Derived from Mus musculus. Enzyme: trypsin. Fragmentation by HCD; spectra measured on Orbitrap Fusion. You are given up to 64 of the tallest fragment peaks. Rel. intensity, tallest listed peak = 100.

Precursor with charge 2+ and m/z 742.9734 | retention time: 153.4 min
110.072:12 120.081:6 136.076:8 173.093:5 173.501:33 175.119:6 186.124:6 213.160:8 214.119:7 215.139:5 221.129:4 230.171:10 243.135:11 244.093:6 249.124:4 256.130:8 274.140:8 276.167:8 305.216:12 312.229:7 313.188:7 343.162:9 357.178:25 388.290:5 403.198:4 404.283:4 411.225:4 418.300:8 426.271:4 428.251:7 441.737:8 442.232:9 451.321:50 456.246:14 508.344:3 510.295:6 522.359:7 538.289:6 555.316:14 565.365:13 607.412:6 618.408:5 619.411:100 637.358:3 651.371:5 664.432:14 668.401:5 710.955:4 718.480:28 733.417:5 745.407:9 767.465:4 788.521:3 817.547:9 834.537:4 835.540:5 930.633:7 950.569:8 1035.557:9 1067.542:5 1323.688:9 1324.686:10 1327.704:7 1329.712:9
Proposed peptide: IENVVLVVPAK[+304.2071]
Estimated confidence: 99%
Mods: a TMTpro tag on K11
Elemental formula: C63[13C]7H122N14[15N]2O18
Theoretical neutral mass: 1483.9299 Da
Precursor mass error: +1.6 ppm
Matched intensity: 57%
Bonds covered: 9 of 10
Protein: Xaa-Pro aminopeptidase 1 (Xpnpep1, Q6P1B1)
Residues: 536-546
Organism: Mus musculus
Measured neutral mass: 1483.932 Da
Order not fixed by the main ion series: I1-E2
Peak annotations: 186.124 = int(NV-28); 213.160 = int(VL); 214.119 = int(NV); 215.139 = a2; 243.135 = b2; 244.093 = int(EN); 305.216 = intact tag; 312.229 = int(VVL); 313.188 = int(NVV); 343.162 = int(ENV); 357.178 = b3; 426.271 = int(NVVL); 428.251 = a4; 442.232 = int(ENVV); 451.321 = y1; 456.246 = b4; 522.359 = y2; 538.289 = b5-17; 555.316 = b5; 619.411 = y3; 651.371 = b6-17; 668.401 = b6; 718.480 = y4; 767.465 = b7; 817.547 = y5; 930.633 = y6